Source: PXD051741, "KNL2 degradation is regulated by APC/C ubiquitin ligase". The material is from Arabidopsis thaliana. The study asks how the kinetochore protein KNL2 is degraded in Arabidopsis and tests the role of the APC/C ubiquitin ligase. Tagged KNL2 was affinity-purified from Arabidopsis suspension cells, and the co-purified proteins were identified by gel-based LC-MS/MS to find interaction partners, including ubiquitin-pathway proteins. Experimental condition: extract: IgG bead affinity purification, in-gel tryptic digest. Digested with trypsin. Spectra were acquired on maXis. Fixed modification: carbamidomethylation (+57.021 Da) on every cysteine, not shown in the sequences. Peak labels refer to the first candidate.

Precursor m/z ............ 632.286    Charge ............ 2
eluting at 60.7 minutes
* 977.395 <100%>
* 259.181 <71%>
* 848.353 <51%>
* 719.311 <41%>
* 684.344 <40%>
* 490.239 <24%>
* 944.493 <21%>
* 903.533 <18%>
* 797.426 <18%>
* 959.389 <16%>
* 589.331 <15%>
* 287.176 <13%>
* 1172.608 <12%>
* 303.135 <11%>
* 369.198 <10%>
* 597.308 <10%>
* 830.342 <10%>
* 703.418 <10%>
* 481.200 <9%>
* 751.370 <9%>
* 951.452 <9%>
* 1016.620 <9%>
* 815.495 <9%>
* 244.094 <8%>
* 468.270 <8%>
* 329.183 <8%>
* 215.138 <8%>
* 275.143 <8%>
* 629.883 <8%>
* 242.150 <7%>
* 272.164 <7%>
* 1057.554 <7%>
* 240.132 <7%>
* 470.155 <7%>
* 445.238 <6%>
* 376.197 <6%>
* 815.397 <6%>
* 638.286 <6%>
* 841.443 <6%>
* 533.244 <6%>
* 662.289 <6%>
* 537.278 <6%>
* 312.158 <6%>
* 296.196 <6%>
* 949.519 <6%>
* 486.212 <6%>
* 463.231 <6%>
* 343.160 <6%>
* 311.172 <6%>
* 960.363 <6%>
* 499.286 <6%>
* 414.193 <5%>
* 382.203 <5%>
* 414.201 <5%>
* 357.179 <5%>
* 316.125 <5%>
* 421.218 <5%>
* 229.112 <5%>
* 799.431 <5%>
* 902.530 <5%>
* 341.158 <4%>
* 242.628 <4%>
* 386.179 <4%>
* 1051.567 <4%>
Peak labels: y3+ +WER at 490.239; y5+ +GD at 662.289; y6+ +G at 719.311; y7+ +E at 848.353; y8+ +E at 977.395; b2+ +[Delta:H(2)C(2)]-LF at 287.176; y7-H2O+ at 830.342; y8-H2O+ at 959.389; y8-NH3+ at 960.363; a2+ at 259.181; int(EGG) at 244.094
Leading candidate: [Delta:H(2)C(2)]-LFEEGGDWER
Match probability: 70%
Measured neutral mass: 1262.557 Da